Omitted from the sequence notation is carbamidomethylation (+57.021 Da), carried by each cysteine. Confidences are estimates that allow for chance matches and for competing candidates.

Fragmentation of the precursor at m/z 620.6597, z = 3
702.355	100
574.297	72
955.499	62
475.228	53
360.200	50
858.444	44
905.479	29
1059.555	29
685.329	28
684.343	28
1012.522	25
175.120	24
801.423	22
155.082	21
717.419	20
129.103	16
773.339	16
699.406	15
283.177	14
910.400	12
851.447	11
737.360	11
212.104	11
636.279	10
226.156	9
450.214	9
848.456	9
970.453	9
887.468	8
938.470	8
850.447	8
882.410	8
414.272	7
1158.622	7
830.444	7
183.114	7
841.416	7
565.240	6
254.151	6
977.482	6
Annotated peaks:
* 155.082 = int. GP
* 175.120 = y1
* 183.114 = b2-NH3
* 212.104 = int. GPG
* 254.151 = int. PGV
* 283.177 = b3-H2O
* 360.200 = y3
* 414.272 = b4
* 475.228 = y4
* 574.297 = y5
* 684.343 = y6-H2O
* 685.329 = y6-NH3
* 699.406 = b7-H2O
* 702.355 = y6
* 717.419 = b7
* 801.423 = y7
* 830.444 = b8-H2O
* 841.416 = y8-NH3
* 848.456 = b8
* 858.444 = y8
* 887.468 = b9-H2O
* 905.479 = b9
* 938.470 = y9-NH3
* 955.499 = y9
* 1012.522 = y10
* 1059.555 = b11
* 1158.622 = b12
Ranking:
  KATITTTMGPGVQVDANR	99%
PTMs: none
Chemical formula: C77H134N24O27S
Share of listed intensity explained: 84%
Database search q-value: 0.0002
Measured neutral mass: 1858.957 Da
Stretches of unproven order: K1-I4, A16-N17

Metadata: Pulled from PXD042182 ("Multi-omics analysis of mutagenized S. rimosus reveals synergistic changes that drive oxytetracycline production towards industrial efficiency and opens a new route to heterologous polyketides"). Species sampled: Streptomyces rimosus subsp. rimosus. For digestion, trypsin was used. Instrument | Q Exactive HF. Fragments with a clear isotope pattern were recalculated as singly charged ions.